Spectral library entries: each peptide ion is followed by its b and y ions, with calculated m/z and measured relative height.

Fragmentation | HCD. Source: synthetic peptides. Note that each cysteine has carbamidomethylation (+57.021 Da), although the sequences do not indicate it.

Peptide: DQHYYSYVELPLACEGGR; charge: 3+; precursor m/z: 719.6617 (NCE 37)
175.119 / 135 (y1)
232.140 / 16 (y2)
244.093 / 25 (b2)
289.162 / 130 (y3)
381.152 / 285 (b3)
418.204 / 49 (y4)
430.208 / 150 (y8 2+)
479.190 / 16 (b7 2+)
544.215 / 212 (b4)
578.235 / 153 (y5)
649.272 / 435 (y6)
707.278 / 140 (b5)
762.356 / 190 (y7)
794.310 / 116 (b6)
859.409 / 999 (y8)
957.374 / 98 (b7)
972.493 / 65 (y9)
1056.442 / 91 (b8)
1101.536 / 61 (y10)
1185.485 / 102 (b9)

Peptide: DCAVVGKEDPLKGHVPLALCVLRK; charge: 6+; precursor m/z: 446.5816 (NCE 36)
147.113 / 444 (y1)
208.653 / 29 (y3 2+)
258.187 / 41 (y4 2+)
276.065 / 645 (b2)
303.214 / 167 (y2)
338.202 / 242 (y5 2+)
347.102 / 832 (b3)
357.223 / 956 (y9 3+)
394.744 / 298 (y6 2+)
416.298 / 467 (y3)
430.203 / 308 (b8 2+)
430.263 / 536 (y7 2+)
446.170 / 101 (b4)
454.939 / 29 (y12 3+)
486.805 / 388 (y8 2+)
487.716 / 25 (b9 2+)
497.638 / 59 (y13 3+)
502.917 / 39 (b14 3+)
515.366 / 440 (y4)
535.331 / 999 (y9 2+)
535.332 / 999 (y14 3+)
567.683 / 84 (y15 3+)
584.865 / 42 (y10 2+)
649.040 / 48 (y17 3+)
675.397 / 564 (y5)
681.906 / 33 (y12 2+)
710.745 / 34 (y19 3+)
753.872 / 43 (b14 2+)
788.481 / 208 (y6)
803.406 / 22 (b15 2+)
859.518 / 312 (y7)
972.602 / 83 (y8)
1069.655 / 77 (y9)

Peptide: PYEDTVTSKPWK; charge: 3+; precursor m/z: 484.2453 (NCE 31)
147.113 / 999 (y1)
261.123 / 257 (b2)
333.192 / 95 (y2)
373.713 / 172 (y6 2+)
390.166 / 70 (b3)
430.245 / 569 (y3)
505.193 / 224 (b4)
531.285 / 97 (y9 2+)
558.340 / 88 (y4)
595.806 / 354 (y10 2+)
606.241 / 195 (b5)
645.372 / 227 (y5)
677.338 / 513 (y11 2+)
746.420 / 499 (y6)
845.488 / 101 (y7)

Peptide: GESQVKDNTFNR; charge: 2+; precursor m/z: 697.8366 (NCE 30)
175.119 / 121 (y1)
187.071 / 275 (b2)
274.103 / 88 (b3)
289.162 / 32 (y2)
315.166 / 35 (b6 2+)
402.162 / 149 (b4)
436.230 / 36 (y3)
447.725 / 92 (y7 2+)
497.259 / 97 (y8 2+)
501.230 / 105 (b5)
537.278 / 83 (y4)
561.289 / 113 (y9 2+)
604.805 / 868 (y10 2+)
651.321 / 336 (y5)
669.326 / 30 (y11 2+)
744.352 / 84 (b7)
766.348 / 599 (y6)
894.443 / 999 (y7)
993.511 / 473 (y8)
1121.570 / 89 (y9)
1208.602 / 65 (y10)

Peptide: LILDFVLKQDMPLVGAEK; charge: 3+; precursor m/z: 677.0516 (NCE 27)
147.113 / 18 (y1)
227.175 / 315 (b2)
276.155 / 18 (y2)
340.259 / 27 (b3)
347.193 / 9 (y3)
357.213 / 131 (y7 2+)
404.214 / 67 (y4)
422.733 / 6 (y8 2+)
455.286 / 21 (b4)
503.282 / 52 (y5)
535.834 / 6 (b9 2+)
544.276 / 6 (y10 2+)
593.348 / 74 (b10 2+)
608.324 / 81 (y11 2+)
616.366 / 29 (y6)
664.866 / 52 (y12 2+)
701.423 / 34 (b6)
713.419 / 338 (y7)
787.934 / 106 (y14 2+)
814.507 / 20 (b7)
844.460 / 58 (y8)
845.448 / 254 (y15 2+)
901.990 / 999 (y16 2+)
942.602 / 9 (b8)
958.532 / 73 (y17 2+)
1087.545 / 81 (y10)
1185.688 / 69 (b10)
1215.640 / 34 (y11)
1316.728 / 30 (b11)
1328.724 / 18 (y12)

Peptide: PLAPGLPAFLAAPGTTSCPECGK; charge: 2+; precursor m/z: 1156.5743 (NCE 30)
147.113 / 21 (y1)
204.134 / 23 (y2)
211.144 / 246 (b2)
282.181 / 382 (b3)
364.165 / 96 (y3)
379.234 / 40 (b4)
436.255 / 247 (b5)
549.340 / 544 (b6)
590.260 / 422 (y5)
646.392 / 27 (b7)
717.429 / 32 (b8)
750.291 / 104 (y6)
837.323 / 77 (y7)
864.498 / 60 (b9)
882.408 / 61 (y17 2+)
938.371 / 72 (y8)
977.582 / 35 (b10)
1015.987 / 194 (y20 2+)
1039.418 / 42 (y9)
1048.619 / 42 (b11)
1051.506 / 35 (y21 2+)
1119.656 / 68 (b12)
1193.493 / 999 (y11)
1264.530 / 300 (y12)
1335.567 / 238 (y13)
1448.651 / 110 (y14)
1595.719 / 64 (y15)
1763.809 / 267 (y17)

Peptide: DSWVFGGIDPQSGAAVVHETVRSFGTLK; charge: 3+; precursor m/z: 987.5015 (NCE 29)
147.113 / 31 (y1)
203.066 / 16 (b2)
260.197 / 24 (y2)
389.146 / 412 (b3)
488.214 / 216 (b4)
635.282 / 29 (b5)
687.380 / 33 (y12 2+)
749.325 / 39 (b7)
808.468 / 30 (y7)
836.462 / 32 (y16 2+)
879.979 / 62 (y17 2+)
944.008 / 45 (y18 2+)
992.534 / 999 (y19 2+)
1008.584 / 30 (y9)
1050.048 / 280 (y20 2+)
1106.590 / 58 (y21 2+)
1135.100 / 140 (y22 2+)
1163.611 / 359 (y23 2+)
1237.145 / 415 (y24 2+)
1274.685 / 65 (y11)
1286.680 / 69 (y25 2+)
1373.754 / 49 (y12)

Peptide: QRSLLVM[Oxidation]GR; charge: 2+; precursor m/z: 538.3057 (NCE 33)
175.119 / 999 (y1)
232.140 / 222 (y2)
285.167 / 271 (b2)
372.199 / 122 (b3)
379.176 / 178 (y3)
478.244 / 258 (y4)
485.283 / 570 (b4)
591.328 / 210 (y5)
598.367 / 528 (b5)
697.436 / 783 (b6)
791.444 / 515 (y7)
844.471 / 201 (b7)

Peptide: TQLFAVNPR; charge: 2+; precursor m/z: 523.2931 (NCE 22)
175.119 / 5 (y1)
230.114 / 999 (b2)
272.172 / 75 (y2)
343.198 / 390 (b3)
352.198 / 4 (y6 2+)
386.215 / 135 (y3)
408.740 / 36 (y7 2+)
472.769 / 35 (y8 2+)
485.283 / 166 (y4)
490.266 / 90 (b4)
556.320 / 321 (y5)
561.303 / 58 (b5)
660.372 / 40 (b6)
703.389 / 596 (y6)
774.414 / 19 (b7)
816.473 / 783 (y7)
871.467 / 1 (b8)